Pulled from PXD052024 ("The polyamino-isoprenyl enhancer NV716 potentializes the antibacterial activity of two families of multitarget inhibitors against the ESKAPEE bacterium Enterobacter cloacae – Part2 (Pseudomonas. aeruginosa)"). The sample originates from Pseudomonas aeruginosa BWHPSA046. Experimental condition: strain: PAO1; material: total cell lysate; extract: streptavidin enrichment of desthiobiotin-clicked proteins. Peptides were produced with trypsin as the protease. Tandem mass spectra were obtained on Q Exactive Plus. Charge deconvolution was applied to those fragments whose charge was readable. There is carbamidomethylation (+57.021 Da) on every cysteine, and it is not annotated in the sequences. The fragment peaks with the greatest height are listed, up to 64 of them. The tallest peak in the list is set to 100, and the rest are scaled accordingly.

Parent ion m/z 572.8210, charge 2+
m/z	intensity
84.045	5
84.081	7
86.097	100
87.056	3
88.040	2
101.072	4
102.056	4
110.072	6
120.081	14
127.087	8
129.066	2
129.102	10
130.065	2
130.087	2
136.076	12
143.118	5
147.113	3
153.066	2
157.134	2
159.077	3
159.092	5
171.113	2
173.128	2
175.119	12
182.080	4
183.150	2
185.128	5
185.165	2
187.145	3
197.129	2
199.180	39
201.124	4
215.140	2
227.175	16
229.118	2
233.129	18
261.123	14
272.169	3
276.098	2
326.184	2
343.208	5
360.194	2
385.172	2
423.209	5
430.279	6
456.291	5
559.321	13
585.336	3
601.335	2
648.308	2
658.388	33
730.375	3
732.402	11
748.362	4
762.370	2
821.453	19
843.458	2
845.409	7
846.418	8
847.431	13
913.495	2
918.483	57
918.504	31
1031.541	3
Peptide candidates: {"LLADFELPAR": "confident"}
Mods: none | Theoretical neutral mass: 1143.6288 Da | Intensity explained: 42% | Bonds covered: 8 of 9 | Neutral mass: 1143.627 Da
Ions assigned: 175.119 (y1) | 343.208 (y3) | 456.291 (y4) | 585.336 (y5) | 732.402 (y6) | 847.431 (y7) | 1031.541 (y9) | 227.175 (b2) | 326.184 (y3-NH3) | 199.180 (a2) | 157.134 (internal LA-CO) | 185.128 (internal LA) | 84.045 (imm(E-H2O)) | 86.097 (imm(L/I)) | 88.040 (imm(D)) | 102.056 (imm(E)) | 120.081 (imm(F))